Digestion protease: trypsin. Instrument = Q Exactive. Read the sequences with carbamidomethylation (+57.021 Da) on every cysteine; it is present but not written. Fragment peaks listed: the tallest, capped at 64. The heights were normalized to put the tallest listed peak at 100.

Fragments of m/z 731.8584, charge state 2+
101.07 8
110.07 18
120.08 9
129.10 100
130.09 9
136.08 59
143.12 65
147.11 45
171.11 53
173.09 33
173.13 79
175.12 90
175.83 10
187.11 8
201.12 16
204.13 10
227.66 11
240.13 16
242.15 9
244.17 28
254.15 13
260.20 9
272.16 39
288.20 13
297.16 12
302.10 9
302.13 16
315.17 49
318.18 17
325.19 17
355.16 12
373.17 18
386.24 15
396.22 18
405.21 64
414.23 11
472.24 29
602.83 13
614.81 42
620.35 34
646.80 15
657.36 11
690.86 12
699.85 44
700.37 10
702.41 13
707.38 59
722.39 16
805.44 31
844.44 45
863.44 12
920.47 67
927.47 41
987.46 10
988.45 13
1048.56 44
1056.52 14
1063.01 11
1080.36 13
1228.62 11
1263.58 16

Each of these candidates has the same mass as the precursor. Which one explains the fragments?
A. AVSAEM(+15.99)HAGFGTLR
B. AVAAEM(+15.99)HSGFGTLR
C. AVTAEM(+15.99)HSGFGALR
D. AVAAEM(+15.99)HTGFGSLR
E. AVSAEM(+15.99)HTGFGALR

C, that is, AVTAEM(+15.99)HSGFGALR.

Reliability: very high
Identified fragments: y1 175.12 | y2 288.20 | y6 620.35 | y7 707.38 | y8 844.44 | y12 2+ 646.80 | b2 171.11 | b3 272.16 | b5 472.24 | y10-CH4SO 1056.52 | y12-CH4SO 2+ 614.81 | b3-H2O 254.15 | b4-H2O 325.19 | a2 143.12 | a3 244.17 | parent-CH4SO 2+ 699.85 | internal GAL 242.15 | internal TAE 302.13 | imm H 110.07 | imm F 120.08